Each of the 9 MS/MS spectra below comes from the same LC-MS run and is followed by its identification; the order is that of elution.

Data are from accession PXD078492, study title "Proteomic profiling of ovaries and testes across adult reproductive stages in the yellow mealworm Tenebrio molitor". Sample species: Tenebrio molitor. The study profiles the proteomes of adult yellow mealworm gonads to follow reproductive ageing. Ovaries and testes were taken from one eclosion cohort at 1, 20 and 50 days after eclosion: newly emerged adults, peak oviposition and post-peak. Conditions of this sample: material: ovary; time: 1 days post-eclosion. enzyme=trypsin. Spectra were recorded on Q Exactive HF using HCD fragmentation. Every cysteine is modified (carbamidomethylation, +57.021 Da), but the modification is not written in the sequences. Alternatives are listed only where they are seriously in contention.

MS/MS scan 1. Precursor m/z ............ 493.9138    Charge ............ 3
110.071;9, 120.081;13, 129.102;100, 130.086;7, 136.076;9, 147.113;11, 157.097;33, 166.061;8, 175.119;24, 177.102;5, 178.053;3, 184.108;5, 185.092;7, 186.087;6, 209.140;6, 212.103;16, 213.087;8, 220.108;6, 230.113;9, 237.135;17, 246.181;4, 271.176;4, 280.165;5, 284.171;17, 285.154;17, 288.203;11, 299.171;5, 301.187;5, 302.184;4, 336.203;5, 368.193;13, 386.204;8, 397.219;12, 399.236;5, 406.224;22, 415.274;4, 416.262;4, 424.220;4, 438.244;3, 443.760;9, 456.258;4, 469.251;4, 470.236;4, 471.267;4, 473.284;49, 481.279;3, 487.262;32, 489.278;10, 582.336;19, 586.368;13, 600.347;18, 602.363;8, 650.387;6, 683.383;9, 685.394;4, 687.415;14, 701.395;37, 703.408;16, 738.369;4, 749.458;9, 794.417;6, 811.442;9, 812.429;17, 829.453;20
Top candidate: KATPQESSEDFLK
P(correct): 90%
Measured neutral mass: 1478.720 Da
Explained peaks:
- y1-H2O, 129.102
- Imm-F, 120.081
- y1, 147.113
- y1-NH3, 130.086
- b3, 301.187
- y6, 738.369

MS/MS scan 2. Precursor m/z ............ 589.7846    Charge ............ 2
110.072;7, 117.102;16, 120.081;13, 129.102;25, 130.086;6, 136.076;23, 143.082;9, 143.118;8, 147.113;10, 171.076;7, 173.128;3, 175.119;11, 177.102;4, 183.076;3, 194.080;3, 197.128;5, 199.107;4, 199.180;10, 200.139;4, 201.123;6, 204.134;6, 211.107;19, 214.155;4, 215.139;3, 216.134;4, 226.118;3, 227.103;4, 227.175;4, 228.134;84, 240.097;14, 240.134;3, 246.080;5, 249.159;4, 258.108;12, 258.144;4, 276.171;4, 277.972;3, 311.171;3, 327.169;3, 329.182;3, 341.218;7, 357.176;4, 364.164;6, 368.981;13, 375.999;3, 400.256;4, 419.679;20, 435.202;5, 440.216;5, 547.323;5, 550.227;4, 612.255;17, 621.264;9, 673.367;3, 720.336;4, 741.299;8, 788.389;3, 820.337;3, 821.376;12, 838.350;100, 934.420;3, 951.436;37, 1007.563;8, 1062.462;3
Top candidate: VQLPEGCYGR
P(correct): 99%
Measured neutral mass: 1177.555 Da
Explained peaks:
- y7, 838.350
- b2, 228.134
- y8, 951.436
- Imm-Y, 136.076
- y7++, 419.679
- b2-NH3, 211.107
- y5, 612.255
- y1, 175.119
- y6, 741.299
- b3, 341.218
- a2, 200.139
- int PE-CO, 199.107
- int PE, 227.103
- y9-NH3, 1062.462
- y7-H2O, 820.337

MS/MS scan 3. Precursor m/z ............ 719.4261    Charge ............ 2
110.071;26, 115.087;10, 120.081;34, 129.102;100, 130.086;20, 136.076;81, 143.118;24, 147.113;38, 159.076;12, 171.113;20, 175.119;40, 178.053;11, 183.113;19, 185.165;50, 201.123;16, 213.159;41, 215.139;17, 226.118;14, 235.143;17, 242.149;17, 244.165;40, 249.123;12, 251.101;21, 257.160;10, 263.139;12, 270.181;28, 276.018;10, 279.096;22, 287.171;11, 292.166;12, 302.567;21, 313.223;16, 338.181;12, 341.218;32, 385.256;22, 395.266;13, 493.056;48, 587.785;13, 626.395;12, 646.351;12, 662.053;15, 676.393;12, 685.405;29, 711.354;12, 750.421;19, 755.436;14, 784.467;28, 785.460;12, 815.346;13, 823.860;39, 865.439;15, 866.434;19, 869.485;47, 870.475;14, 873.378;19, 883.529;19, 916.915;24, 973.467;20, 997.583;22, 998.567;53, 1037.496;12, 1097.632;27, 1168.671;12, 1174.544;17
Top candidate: VGLAVDVVGQAGKPK
P(correct): 99%
Measured neutral mass: 1436.838 Da
Explained peaks:
- a2, 129.102
- y10, 998.567
- y2, 244.165
- y1, 147.113
- b4, 341.218
- y7, 685.405
- y8, 784.467
- b3, 270.181
- y11, 1097.632
- y1-NH3, 130.086
- y9, 883.529
- int GLA, 242.149
- a4, 313.223
- y12, 1168.671
- int AGK, 257.160

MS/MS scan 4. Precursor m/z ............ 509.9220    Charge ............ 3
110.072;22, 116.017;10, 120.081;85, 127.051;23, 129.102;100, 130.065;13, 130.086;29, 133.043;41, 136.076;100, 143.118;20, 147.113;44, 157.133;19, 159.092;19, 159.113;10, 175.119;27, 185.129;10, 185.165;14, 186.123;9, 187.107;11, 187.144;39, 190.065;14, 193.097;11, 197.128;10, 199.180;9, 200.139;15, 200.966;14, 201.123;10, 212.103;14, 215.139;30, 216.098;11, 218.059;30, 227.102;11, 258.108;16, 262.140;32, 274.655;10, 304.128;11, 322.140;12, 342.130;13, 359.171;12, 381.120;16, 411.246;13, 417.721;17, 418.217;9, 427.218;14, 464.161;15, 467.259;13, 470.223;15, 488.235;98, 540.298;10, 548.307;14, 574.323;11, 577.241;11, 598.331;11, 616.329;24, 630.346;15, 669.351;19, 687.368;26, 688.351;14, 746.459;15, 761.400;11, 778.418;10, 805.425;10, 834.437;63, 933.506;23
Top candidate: CGYTLVFAKPEDK
P(correct): 99%
Measured neutral mass: 1526.744 Da
Explained peaks:
- Imm-Y, 136.076
- y1-H2O, 129.102
- y4, 488.235
- Imm-F, 120.081
- y7, 834.437
- y1, 147.113
- a1, 133.043
- int TL-CO, 187.144
- y2, 262.140
- b2, 218.059
- int TL, 215.139
- y1-NH3, 130.086
- y6, 687.368
- y5, 616.329
- y8, 933.506
- y6-H2O, 669.351
- y7++, 417.721
- b3, 381.120
- int AK, 200.139
- y4-H2O, 470.223
- b4-H2O, 464.161
- a2, 190.065
- int PED, 342.130
- y8++, 467.259
- int GYT, 322.140
- int GYT-H2O, 304.128
- b5-H2O, 577.241
- int PE, 227.102
- y10++, 574.323
- int TL-H2O, 197.128

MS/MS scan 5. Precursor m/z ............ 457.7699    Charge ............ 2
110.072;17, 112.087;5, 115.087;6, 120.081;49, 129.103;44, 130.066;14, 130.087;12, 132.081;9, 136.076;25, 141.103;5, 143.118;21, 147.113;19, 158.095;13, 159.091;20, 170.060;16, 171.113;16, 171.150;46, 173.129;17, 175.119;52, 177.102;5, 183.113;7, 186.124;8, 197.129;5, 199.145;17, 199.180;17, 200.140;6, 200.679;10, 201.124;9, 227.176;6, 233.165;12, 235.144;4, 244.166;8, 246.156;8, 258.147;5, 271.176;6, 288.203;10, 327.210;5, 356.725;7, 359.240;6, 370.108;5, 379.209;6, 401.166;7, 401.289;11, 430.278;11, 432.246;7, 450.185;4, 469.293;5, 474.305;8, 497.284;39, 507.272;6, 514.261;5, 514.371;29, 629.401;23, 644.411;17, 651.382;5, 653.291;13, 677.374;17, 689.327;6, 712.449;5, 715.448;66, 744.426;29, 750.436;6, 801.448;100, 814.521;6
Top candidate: IGDDLIIR
P(correct): 99%
Measured neutral mass: 913.525 Da
Explained peaks:
- y7, 801.448
- y1, 175.119
- y4, 514.371
- y6, 744.426
- y5, 629.401
- a2, 143.118
- b2, 171.113
- y1-NH3, 158.095
- y3, 401.289
- y2, 288.203
- b4, 401.166
- y2-NH3, 271.176
- Imm-R-NH3, 112.087
- a3, 258.147
Looks chimeric with: VVAGLSLVR, charge 2, m/z 457.29; its peaks: b2 199.145, y4 474.305, y6 644.411, y7 715.448, y8 814.521

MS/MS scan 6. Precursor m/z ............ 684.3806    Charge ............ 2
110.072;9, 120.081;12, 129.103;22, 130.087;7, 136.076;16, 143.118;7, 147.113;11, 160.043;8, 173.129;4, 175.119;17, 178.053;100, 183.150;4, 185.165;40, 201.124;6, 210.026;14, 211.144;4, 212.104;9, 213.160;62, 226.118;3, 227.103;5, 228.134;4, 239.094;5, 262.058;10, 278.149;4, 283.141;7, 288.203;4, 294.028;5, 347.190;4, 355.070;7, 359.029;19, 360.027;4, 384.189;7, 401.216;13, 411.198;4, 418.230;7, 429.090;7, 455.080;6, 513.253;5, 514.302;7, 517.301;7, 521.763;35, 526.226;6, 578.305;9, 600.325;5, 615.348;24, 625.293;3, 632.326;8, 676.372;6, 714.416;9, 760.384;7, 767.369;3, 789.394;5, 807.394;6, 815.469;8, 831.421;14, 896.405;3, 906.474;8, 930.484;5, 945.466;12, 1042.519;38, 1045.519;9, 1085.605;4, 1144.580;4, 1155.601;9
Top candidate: IVLPNAQDVAAEK
P(correct): 99%
Measured neutral mass: 1366.747 Da
Explained peaks:
- b2, 213.160
- a2, 185.165
- y10, 1042.519
- y10++, 521.763
- y1-H2O, 129.103
- y8, 831.421
- y9, 945.466
- y1, 147.113
- y11++, 578.305
- y11, 1155.601
- y6, 632.326
- y5, 517.301
- y4, 418.230
- int PNA, 283.141
- y7, 760.384
- y1-NH3, 130.087
- int PNAQD, 526.226
- y10-NH3++, 513.253
- int PNAQ, 411.198
- y3, 347.190
- int PNAQDV, 625.293
Looks chimeric with: KDNPPPGTVVDDTVTLPER, charge 3, m/z 684.02; its peaks: y1 175.119, y3 401.216, y4 514.302, y5 615.348, y6 714.416, y7 815.469, b9 906.474, y8 930.484, y9 1045.519, y10 1144.580

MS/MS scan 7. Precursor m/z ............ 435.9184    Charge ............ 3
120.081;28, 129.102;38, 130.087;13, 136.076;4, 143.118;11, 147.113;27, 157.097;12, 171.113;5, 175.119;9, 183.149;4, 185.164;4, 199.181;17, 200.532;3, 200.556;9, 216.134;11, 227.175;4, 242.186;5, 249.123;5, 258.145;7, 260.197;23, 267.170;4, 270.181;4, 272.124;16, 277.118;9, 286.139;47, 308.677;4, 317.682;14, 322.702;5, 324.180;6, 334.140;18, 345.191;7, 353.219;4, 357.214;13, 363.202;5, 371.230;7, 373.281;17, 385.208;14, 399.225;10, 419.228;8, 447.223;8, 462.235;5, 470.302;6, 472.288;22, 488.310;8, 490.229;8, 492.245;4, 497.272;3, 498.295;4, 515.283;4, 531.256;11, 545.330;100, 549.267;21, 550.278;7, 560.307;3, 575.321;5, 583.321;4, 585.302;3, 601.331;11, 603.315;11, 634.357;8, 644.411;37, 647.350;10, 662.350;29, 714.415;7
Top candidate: SKFEGLVGDLIK
P(correct): 99%
Measured neutral mass: 1304.733 Da
Explained peaks:
- y5, 545.330
- int GDL, 286.139
- y1-H2O, 129.102
- b6, 662.350
- Imm-F, 120.081
- y1, 147.113
- y2, 260.197
- b5, 549.267
- int FEG, 334.140
- y3, 373.281
- int VGD, 272.124
- int LVGD, 385.208
- y1-NH3, 130.087
- b2, 216.134
- b5-H2O, 531.256
- int EGLV, 399.225
- int FEGL, 447.223
- y4, 488.310
- a6, 634.357
- b3-H2O, 345.191
- y4-H2O, 470.302
- y6++, 322.702
- y2-H2O, 242.186
- int KFEG, 462.235
- b3, 363.202
- int GLV, 270.181
- b4, 492.245

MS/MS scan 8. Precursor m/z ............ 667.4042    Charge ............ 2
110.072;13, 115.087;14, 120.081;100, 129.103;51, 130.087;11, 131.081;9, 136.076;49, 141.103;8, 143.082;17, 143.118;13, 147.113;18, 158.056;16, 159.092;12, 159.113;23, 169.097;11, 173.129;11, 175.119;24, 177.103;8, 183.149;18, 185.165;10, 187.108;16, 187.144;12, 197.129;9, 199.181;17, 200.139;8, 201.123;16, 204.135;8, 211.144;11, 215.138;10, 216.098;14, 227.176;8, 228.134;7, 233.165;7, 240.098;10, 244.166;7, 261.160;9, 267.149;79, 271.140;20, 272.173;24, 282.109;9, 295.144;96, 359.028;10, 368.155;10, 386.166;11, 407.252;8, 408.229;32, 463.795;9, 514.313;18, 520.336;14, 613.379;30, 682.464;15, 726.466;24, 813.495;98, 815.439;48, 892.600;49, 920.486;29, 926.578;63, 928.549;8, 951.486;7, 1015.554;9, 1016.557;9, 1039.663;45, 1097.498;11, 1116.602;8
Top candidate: FFLLSLVNKPR
P(correct): 99%
Measured neutral mass: 1332.794 Da
Explained peaks:
- Imm-F, 120.081
- y7, 813.495
- b2, 295.144
- a2, 267.149
- y8, 926.578
- y9, 1039.663
- b3, 408.229
- y5, 613.379
- y6, 726.466
- y2, 272.173
- y1, 175.119
- y4, 514.313
- int LL-CO, 199.181
- int LS, 201.123
- y9++, 520.336
- int LS-CO, 173.129
- int FL, 261.160
- y8++, 463.795
- y7++, 407.252
- int LL, 227.176
- int FL-CO, 233.165

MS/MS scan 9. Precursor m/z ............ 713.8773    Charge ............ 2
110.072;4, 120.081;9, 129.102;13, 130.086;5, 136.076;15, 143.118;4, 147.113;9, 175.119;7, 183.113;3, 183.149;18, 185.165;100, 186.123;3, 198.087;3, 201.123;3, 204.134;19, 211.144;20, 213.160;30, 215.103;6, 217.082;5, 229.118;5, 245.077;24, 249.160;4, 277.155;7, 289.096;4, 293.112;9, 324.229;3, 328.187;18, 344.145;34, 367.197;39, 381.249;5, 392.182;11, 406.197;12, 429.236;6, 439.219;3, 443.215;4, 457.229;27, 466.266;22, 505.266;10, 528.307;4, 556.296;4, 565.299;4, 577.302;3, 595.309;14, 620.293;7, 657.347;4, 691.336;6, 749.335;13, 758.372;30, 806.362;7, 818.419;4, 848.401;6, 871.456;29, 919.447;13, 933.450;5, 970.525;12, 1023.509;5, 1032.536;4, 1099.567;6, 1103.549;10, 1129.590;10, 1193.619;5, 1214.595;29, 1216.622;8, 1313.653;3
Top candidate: LVDEVLYEVYGK
P(correct): 99%
Measured neutral mass: 1425.740 Da
Explained peaks:
- a2, 185.165
- y3, 367.197
- int VDE, 344.145
- y6, 758.372
- b2, 213.160
- y7, 871.456
- y10, 1214.595
- b4, 457.229
- int DE, 245.077
- y4, 466.266
- y2, 204.134
- b3, 328.187
- Imm-Y, 136.076
- y5, 595.309
- y1-H2O, 129.102
- y8, 970.525
- int LYE, 406.197
- int YEV, 392.182
- int EVLY, 505.266
- y1, 147.113
- int YE, 293.112
- int LY, 277.155
- y9, 1099.567
- int VD, 215.103
- a4, 429.236
- y1-NH3, 130.086
- int DE-CO, 217.082
- int EV, 229.118
- int VDEV, 443.215
- int LY-CO, 249.160
- a5, 528.307
- b5, 556.296
- y5-H2O, 577.302
- y2-H2O, 186.123
- b4-H2O, 439.219
- y11, 1313.653
- int EV-CO, 201.123